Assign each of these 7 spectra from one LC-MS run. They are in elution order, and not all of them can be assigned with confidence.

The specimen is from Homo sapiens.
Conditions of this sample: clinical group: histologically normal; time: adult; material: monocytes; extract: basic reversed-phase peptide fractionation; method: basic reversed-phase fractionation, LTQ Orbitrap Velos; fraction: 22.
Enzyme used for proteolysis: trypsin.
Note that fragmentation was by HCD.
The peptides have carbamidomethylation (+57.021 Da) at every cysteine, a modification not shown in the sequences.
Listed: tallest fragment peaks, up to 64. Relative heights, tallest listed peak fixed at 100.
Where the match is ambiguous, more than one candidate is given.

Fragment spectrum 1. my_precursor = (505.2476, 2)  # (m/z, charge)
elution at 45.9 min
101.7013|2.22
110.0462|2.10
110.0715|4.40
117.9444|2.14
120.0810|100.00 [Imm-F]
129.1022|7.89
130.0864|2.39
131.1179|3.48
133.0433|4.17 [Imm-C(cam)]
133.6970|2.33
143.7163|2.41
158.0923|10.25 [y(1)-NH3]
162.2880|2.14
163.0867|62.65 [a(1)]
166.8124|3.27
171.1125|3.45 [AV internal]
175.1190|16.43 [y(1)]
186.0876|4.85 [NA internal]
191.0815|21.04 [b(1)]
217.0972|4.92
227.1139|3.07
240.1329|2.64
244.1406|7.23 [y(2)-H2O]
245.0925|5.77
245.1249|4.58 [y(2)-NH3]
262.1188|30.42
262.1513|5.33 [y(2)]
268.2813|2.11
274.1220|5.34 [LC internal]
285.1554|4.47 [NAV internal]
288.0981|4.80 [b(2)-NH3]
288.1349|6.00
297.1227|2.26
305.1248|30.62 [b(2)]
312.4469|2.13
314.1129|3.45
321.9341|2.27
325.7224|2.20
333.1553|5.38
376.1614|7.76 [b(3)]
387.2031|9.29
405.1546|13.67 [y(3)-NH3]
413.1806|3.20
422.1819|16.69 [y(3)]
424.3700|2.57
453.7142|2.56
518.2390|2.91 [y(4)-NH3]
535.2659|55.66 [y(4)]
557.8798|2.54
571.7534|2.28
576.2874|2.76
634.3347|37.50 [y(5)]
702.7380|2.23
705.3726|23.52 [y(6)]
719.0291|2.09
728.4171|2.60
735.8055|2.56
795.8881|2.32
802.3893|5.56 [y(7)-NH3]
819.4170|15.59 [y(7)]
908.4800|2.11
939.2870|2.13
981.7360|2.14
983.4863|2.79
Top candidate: [Carbamyl]-FNAVLCSR - very strong, 99%
Intensity explained: 75% | Source protein: Annexin A11 (ANXA11, P50995) | Measured neutral mass: 1008.481 Da

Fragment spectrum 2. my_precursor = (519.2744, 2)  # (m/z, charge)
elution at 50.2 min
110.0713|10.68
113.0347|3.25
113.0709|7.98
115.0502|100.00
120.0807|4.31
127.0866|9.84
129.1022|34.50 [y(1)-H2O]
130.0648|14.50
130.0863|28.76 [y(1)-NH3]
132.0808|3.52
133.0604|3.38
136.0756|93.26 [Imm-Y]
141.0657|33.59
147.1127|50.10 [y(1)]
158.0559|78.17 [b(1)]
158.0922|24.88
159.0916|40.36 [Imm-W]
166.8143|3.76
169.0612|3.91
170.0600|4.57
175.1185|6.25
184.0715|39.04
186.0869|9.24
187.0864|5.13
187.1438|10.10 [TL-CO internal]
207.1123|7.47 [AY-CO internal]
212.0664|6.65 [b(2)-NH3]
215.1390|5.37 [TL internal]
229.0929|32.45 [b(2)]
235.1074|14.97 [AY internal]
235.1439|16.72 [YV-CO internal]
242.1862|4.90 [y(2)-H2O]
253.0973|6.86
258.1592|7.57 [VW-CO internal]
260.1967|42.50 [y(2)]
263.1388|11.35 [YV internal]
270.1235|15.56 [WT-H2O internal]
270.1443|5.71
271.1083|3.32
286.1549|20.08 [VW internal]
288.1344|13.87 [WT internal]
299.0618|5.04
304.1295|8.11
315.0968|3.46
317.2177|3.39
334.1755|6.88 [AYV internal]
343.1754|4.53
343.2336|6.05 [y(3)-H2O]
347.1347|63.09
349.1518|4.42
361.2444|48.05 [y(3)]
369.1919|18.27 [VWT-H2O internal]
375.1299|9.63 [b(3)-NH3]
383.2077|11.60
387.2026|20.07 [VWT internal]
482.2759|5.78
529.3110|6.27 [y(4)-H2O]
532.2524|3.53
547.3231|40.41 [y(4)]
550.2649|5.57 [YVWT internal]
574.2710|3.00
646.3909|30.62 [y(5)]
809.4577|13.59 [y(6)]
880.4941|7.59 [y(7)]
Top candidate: [Carbamyl]-NAYVWTLK - very strong, 99%
Intensity explained: 64% | Source protein: Actin-related protein 2/3 complex subunit 1B (ARPC1B, O15143) | Measured neutral mass: 1036.534 Da

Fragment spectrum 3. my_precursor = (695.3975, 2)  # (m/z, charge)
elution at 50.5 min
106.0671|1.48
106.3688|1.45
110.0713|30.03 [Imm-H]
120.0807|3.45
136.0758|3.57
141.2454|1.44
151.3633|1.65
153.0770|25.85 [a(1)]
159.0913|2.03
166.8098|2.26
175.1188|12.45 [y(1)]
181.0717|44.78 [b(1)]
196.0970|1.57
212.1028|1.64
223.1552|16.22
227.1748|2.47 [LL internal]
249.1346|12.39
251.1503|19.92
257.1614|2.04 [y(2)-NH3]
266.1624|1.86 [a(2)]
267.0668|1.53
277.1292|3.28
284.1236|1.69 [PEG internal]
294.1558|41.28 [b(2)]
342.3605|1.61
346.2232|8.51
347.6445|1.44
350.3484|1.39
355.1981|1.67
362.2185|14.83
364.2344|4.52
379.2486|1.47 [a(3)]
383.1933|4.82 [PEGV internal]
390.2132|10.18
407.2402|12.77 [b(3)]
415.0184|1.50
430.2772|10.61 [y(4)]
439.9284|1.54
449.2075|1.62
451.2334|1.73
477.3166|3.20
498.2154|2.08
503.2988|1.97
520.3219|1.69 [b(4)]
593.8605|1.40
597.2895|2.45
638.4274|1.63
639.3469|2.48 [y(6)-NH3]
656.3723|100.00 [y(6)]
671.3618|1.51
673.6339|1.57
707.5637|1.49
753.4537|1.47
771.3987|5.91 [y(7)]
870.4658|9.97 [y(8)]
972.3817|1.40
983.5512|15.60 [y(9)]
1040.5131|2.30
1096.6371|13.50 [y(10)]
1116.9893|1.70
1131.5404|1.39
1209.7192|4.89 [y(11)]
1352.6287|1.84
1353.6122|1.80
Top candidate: [Carbamyl]-HLLLVDPEGVVR - very strong, 99%
Intensity explained: 69% | Measured neutral mass: 1388.780 Da

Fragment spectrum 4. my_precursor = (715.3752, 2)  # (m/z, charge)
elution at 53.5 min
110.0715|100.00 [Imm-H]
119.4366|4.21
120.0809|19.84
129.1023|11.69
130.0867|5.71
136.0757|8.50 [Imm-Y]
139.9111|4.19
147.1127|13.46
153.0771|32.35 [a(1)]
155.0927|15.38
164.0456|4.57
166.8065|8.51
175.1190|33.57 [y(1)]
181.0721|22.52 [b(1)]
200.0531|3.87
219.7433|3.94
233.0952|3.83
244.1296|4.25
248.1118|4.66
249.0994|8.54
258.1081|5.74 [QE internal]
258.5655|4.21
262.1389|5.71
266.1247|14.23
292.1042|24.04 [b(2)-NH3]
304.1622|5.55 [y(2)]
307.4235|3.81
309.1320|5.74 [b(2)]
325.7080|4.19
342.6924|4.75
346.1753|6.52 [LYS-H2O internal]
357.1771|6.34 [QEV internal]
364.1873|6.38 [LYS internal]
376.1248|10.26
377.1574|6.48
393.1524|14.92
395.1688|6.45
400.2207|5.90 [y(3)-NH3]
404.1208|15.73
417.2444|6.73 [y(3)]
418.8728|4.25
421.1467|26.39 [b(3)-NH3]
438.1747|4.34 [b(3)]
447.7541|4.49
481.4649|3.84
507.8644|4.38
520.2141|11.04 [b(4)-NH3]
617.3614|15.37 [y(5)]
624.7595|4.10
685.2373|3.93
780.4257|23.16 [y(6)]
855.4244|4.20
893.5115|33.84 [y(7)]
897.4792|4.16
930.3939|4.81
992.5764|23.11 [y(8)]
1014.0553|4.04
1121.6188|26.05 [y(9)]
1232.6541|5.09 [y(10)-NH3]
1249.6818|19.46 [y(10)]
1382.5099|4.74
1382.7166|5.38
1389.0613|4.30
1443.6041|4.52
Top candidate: [Carbamyl]-HQEVLYSLLER - very strong, 99%
Intensity explained: 63% | Source protein: MAU2 chromatid cohesion factor homolog (MAU2, Q9Y6X3) | Measured neutral mass: 1428.736 Da

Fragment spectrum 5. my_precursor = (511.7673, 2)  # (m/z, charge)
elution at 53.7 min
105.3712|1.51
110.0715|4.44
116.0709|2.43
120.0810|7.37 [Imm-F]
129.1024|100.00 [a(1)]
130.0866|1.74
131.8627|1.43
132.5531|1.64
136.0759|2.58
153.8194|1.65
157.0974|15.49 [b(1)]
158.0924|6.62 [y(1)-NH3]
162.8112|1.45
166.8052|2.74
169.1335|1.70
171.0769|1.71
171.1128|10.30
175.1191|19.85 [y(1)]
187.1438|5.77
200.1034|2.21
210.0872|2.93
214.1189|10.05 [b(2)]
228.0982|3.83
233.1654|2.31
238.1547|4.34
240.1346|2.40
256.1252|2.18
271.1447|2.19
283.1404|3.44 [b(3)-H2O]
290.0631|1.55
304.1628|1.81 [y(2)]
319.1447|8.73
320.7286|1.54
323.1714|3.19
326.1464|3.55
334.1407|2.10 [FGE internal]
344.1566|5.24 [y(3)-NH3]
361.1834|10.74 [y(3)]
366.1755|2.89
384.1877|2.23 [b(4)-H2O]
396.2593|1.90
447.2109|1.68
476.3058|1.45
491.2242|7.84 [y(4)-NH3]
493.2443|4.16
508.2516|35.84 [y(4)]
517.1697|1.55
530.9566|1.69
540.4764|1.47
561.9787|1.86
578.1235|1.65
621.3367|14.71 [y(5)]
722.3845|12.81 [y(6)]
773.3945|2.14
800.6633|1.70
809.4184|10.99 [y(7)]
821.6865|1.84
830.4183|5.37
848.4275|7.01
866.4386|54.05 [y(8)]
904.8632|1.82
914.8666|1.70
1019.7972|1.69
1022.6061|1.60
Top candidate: [Carbamyl]-IGSTIFGER - very strong, 99%
Intensity explained: 72% | Source protein: Pyridoxal phosphate homeostasis protein (PLPBP, O94903) | Measured neutral mass: 1021.520 Da

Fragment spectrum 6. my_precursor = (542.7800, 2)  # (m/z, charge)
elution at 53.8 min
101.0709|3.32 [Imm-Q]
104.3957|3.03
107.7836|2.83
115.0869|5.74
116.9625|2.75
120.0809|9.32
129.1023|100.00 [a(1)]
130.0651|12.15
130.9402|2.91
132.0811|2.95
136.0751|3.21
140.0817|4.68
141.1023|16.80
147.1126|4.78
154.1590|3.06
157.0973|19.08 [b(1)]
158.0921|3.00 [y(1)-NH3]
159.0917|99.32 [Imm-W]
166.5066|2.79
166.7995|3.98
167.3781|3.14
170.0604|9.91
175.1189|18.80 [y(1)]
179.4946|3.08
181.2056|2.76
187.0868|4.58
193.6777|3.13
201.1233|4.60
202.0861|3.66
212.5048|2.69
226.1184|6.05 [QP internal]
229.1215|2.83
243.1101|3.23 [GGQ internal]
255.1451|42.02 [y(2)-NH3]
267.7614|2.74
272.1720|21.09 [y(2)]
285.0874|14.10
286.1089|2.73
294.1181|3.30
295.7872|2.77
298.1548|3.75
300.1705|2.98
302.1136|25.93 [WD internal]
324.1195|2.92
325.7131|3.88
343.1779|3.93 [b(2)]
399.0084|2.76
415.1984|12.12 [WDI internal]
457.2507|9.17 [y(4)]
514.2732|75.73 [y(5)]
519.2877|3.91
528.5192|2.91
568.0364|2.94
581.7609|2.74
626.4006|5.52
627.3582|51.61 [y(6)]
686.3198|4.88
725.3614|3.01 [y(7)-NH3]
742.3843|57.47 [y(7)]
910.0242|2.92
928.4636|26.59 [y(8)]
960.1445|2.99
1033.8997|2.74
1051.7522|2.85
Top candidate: [Carbamyl]-LWDIGGQPR - moderate, 65%; [Carbamyl]-IWDIGGQPR - very weak, 35%
Leucine and isoleucine cannot be told apart here.
Measured neutral mass: 1083.545 Da

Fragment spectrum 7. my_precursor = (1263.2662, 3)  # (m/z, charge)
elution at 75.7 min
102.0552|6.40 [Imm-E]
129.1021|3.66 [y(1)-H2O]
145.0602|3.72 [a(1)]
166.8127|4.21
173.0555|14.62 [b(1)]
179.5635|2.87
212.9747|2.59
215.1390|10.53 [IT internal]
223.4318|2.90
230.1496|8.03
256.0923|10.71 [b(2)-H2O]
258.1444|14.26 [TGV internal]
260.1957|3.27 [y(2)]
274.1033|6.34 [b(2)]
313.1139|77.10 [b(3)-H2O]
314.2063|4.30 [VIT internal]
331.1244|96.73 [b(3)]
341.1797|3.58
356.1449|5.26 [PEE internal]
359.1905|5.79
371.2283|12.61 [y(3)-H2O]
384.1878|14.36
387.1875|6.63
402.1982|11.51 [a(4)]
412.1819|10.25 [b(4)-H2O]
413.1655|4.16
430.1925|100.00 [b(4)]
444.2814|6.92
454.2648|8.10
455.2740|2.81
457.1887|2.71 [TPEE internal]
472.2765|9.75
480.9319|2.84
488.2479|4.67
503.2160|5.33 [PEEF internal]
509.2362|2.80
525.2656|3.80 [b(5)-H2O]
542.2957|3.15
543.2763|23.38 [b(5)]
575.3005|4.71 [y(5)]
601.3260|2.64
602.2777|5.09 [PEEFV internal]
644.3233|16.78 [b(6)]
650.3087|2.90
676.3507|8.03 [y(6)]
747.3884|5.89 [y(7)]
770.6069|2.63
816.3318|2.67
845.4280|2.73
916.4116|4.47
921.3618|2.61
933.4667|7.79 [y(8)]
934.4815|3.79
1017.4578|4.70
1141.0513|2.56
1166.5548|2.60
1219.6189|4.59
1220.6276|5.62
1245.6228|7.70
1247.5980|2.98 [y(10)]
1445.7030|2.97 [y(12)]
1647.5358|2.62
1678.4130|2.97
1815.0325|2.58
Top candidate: [Carbamyl]-ETGVITPEEFVAAGDHLVHHCPTWQWATGEELK - strong, 90%
Intensity explained: 75% | Source protein: Ubiquitin-like-conjugating enzyme ATG3 (ATG3, Q9NT62) | Measured neutral mass: 3786.777 Da